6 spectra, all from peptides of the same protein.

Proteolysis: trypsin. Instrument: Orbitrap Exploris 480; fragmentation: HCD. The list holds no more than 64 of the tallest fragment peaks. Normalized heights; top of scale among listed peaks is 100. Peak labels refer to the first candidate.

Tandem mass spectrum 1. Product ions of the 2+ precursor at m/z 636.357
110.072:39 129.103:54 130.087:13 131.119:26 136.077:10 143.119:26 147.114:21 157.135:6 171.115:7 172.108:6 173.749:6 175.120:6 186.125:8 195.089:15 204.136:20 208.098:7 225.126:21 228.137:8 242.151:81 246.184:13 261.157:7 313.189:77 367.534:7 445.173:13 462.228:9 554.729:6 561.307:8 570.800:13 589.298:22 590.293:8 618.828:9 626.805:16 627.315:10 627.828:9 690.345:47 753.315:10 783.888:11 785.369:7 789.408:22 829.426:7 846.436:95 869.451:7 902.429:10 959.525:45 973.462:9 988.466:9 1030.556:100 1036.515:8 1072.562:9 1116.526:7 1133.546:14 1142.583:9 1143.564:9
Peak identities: 147.114 -> y1 | 246.184 -> y2 | 589.298 -> y6 | 690.345 -> y7 | 789.408 -> y8 | 846.436 -> y9 | 959.525 -> y10 | 1030.556 -> y11 | 242.151 -> b2 | 313.189 -> b3 | 129.103 -> y1-H2O | 130.087 -> y1-NH3 | 225.126 -> b2-NH3 | 143.119 -> int IG-CO | 171.115 -> int IG
Best hit: IQAIGVTGNGDVK
Confidence: 99%

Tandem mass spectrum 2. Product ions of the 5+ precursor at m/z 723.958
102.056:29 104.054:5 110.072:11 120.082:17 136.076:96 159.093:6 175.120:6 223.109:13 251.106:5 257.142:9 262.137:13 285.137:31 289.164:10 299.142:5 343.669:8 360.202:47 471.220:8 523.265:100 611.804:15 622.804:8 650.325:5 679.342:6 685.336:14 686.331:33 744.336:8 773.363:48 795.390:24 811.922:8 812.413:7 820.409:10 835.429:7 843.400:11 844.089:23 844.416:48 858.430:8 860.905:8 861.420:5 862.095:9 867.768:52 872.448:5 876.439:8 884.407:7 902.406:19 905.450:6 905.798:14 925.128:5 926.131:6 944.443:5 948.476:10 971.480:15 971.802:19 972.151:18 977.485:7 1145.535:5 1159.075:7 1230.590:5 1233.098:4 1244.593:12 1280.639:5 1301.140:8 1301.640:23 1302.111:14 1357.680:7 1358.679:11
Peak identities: 175.120 -> y1 | 289.164 -> y2 | 360.202 -> y3 | 523.265 -> y4 | 262.137 -> y4^2+ | 686.331 -> y5 | 343.669 -> y5^2+ | 773.363 -> y6 | 902.406 -> y7 | 872.448 -> y23^3+ | 925.128 -> y25^3+ | 285.137 -> b2 | 471.220 -> b3 | 744.336 -> b5 | 843.400 -> b6 | 944.443 -> b7 | 1145.535 -> b10 | 1244.593 -> b11 | 622.804 -> b11^2+ | 1357.680 -> b12 | 679.342 -> b12^2+ | 820.409 -> b21^3+ | 844.089 -> b22^3+ | 1301.140 -> b23^2+ | 867.768 -> b23^3+ | 905.450 -> b24^3+ | 948.476 -> b25^3+ | 977.485 -> b26^3+ | 884.407 -> y7-H2O | 257.142 -> a2 | 223.109 -> int SY-CO | 251.106 -> int SY | 102.056 -> imm(E) | 104.054 -> imm(M) | 110.072 -> imm(H) | 120.082 -> imm(F) | 136.076 -> imm(Y) | 159.093 -> imm(W) | 844.416 -> b22^3+ M+1 | 1301.640 -> b23^2+ M+1 | 1358.679 -> b12 M+1
Best hit: HFWSWVTGSGVLKEEMLERDAAALESYYANR
Confidence: 99%

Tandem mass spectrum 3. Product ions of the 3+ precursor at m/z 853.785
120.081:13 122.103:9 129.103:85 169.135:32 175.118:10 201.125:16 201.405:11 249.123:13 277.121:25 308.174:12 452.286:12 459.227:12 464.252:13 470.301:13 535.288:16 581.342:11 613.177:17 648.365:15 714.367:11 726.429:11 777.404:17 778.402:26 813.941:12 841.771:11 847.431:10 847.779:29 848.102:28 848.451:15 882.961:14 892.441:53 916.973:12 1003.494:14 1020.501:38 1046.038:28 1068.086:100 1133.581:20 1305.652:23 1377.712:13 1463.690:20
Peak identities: 175.118 -> y1 | 464.252 -> y4 | 535.288 -> y5 | 648.365 -> y6 | 777.404 -> y7 | 892.441 -> y8 | 1020.501 -> y9 | 1133.581 -> y10 | 1305.652 -> y12 | 1463.690 -> y14 | 916.973 -> y17^2+ | 470.301 -> b4 | 452.286 -> b4-H2O | 882.961 -> b17-H2O^2+ | 201.125 -> a2 | 847.779 -> p-H2O^3+ | 848.102 -> p-NH3^3+
Best hit: EVKIEGAKQISAGDLQDELATSTR
Confidence: 99%

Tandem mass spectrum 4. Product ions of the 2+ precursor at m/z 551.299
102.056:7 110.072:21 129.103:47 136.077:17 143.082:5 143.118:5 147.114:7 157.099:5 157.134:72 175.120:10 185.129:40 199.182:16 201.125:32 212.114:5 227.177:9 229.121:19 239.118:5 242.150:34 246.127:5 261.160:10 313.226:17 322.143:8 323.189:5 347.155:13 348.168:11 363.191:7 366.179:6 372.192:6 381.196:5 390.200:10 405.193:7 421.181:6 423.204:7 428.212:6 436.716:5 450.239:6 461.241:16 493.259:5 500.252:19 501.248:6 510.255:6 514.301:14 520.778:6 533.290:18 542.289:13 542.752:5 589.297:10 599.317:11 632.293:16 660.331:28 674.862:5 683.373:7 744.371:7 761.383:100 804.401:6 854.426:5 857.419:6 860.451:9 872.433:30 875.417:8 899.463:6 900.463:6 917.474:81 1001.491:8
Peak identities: 147.114 -> y1 | 261.160 -> y3 | 390.200 -> y4 | 461.241 -> y5 | 589.297 -> y6 | 660.331 -> y7 | 761.383 -> y8 | 381.196 -> y8^2+ | 860.451 -> y9 | 917.474 -> y10 | 185.129 -> b2 | 242.150 -> b3 | 129.103 -> y1-H2O | 372.192 -> y4-H2O | 899.463 -> y10-H2O | 450.239 -> y10-H2O^2+ | 157.134 -> a2 | 157.099 -> int GV | 201.125 -> int VT | 102.056 -> imm(E) | 900.463 -> y10-H2O M+1
Best hit: ALGVTAQAEGGK
Confidence: 99%

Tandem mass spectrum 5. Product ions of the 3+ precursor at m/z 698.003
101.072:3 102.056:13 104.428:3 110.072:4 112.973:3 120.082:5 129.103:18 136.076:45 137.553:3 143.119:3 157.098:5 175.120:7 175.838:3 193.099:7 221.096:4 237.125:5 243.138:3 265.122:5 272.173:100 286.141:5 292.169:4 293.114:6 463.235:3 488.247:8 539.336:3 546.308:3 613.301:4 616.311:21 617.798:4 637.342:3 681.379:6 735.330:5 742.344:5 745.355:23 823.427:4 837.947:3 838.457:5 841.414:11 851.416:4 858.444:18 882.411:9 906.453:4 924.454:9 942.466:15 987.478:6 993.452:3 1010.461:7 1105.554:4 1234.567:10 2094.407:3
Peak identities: 175.120 -> y1 | 272.173 -> y2 | 488.247 -> y4 | 616.311 -> y5 | 745.355 -> y6 | 858.444 -> y7 | 987.478 -> y8 | 221.096 -> b2 | 613.301 -> b5 | 742.344 -> b6 | 841.414 -> b7 | 942.466 -> b8 | 1234.567 -> b10 | 617.798 -> b10^2+ | 924.454 -> b8-H2O | 193.099 -> a2 | 237.125 -> int TY-CO | 243.138 -> int EL | 265.122 -> int TY | 292.169 -> int YK | 293.114 -> int YE | 101.072 -> imm(Q) | 102.056 -> imm(E) | 136.076 -> imm(Y)
Best hit: GYYKTEVTYELEQTDPR
Confidence: 99%

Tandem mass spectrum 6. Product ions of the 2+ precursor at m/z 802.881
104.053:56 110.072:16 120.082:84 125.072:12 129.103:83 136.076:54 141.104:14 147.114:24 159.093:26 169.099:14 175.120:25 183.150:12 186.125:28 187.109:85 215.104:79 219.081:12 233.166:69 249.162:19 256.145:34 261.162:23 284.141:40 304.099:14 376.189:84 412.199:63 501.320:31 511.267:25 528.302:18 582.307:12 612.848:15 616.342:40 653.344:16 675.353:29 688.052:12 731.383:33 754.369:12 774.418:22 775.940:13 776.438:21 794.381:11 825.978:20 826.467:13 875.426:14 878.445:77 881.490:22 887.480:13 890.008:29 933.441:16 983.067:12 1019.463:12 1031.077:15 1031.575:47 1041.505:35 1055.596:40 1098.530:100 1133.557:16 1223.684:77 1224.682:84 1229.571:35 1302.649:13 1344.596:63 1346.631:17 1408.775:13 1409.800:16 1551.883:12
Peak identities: 175.120 -> y1 | 501.320 -> y4 | 616.342 -> y5 | 878.445 -> y7 | 1041.505 -> y8 | 1098.530 -> y9 | 1229.571 -> y10 | 1344.596 -> y11 | 261.162 -> b2 | 376.189 -> b3 | 233.166 -> a2 | 304.099 -> int DMG | 104.053 -> imm(M) | 120.082 -> imm(F) | 136.076 -> imm(Y)
Best hit: LFDMGYFDDVQVR
Confidence: 99%
Looks chimeric with: DVMPWQVAAGKPAPALVGGDLWK (3+), giving 147.114 -> y1 | 215.104 -> b2 | 675.353 -> y6 | 774.418 -> y7 | 1055.596 -> y10 | 1223.684 -> y12

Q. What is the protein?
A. Outer membrane protein assembly factor BamA (bamA, A0A4P6HHS7, Solidesulfovibrio carbinolicus).

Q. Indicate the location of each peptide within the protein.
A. ALGVTAQAEGGK (62-73), LFDMGYFDDVQVR (200-212), IQAIGVTGNGDVK (232-244), GYYKTEVTYELEQTDPR (280-296), EVKIEGAKQISAGDLQDELATSTR (314-337), HFWSWVTGSGVLKEEMLERDAAALESYYANR (338-368).

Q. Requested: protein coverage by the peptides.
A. The peptides include 110 of the 886 residues of the protein (12%).